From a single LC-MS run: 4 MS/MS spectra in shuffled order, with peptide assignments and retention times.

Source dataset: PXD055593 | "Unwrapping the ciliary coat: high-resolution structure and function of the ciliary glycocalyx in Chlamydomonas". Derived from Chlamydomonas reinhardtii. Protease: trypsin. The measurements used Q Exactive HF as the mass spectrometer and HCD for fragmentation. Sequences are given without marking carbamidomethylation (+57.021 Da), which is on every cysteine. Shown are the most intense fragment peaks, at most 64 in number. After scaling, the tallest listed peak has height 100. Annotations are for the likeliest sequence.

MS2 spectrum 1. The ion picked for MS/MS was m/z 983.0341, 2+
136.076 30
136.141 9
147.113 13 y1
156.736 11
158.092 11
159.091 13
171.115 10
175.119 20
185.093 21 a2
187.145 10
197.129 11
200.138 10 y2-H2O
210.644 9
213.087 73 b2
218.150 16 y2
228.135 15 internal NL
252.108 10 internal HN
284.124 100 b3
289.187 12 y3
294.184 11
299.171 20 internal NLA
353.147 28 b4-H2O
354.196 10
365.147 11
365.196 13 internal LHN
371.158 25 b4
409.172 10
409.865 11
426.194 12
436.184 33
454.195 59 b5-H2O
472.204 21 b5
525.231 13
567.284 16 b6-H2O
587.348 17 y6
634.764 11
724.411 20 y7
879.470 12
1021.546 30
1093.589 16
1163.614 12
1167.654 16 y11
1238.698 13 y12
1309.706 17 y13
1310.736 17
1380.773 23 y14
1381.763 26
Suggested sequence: PDASTIAAATQTLHNLAAAK
Confidence: very strong, 99%
Competing matches: none
Recorded at 152.6 min

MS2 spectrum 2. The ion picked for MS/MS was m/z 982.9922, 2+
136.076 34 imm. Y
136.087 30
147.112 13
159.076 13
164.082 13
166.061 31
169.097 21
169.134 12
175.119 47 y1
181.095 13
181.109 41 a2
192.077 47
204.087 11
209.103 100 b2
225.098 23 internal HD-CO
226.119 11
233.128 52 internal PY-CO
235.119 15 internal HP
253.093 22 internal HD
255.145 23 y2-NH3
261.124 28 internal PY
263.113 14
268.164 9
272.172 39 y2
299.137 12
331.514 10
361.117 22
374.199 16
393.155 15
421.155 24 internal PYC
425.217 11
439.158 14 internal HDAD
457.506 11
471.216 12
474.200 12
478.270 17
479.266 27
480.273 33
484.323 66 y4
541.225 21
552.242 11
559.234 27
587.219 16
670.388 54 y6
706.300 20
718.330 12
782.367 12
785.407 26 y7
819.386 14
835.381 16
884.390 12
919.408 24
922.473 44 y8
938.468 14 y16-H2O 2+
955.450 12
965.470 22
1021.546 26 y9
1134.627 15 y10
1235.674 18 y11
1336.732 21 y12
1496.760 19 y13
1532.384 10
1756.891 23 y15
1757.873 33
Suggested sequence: AHPYCTTIVHDADLVPR
Confidence: very strong, 99%
Competing matches: none
Recorded at 113.5 min

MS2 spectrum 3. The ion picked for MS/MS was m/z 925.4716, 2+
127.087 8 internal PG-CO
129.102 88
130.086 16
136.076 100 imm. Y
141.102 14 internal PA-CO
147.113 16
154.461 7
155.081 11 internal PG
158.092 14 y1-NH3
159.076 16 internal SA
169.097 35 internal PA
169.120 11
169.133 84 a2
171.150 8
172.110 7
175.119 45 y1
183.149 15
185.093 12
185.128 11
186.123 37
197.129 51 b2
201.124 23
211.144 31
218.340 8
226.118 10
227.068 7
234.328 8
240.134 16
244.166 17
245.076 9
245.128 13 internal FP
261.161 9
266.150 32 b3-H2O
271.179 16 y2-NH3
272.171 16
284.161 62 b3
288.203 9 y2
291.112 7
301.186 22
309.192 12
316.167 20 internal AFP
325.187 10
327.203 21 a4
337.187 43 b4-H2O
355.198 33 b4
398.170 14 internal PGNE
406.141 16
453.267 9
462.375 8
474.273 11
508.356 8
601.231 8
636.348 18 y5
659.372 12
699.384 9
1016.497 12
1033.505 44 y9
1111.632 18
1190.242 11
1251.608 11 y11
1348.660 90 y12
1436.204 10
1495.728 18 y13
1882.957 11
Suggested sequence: PVSAFPAFPGNEANYLR
Confidence: very strong, 99%
Competing matches: none
Recorded at 155.5 min

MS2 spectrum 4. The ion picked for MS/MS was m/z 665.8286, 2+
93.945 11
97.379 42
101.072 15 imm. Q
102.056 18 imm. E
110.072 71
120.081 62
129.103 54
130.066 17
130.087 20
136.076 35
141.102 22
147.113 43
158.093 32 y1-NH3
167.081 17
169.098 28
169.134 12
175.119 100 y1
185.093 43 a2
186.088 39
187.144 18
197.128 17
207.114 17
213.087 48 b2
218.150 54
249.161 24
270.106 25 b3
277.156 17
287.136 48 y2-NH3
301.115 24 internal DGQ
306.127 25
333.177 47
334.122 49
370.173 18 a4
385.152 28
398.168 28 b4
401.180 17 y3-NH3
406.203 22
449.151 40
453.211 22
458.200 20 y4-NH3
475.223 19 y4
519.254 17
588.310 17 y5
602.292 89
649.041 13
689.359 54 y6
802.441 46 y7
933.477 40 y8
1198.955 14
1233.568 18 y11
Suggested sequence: PDGQMITIGNER
Confidence: very strong, 99%
Competing matches: none
Recorded at 127.5 min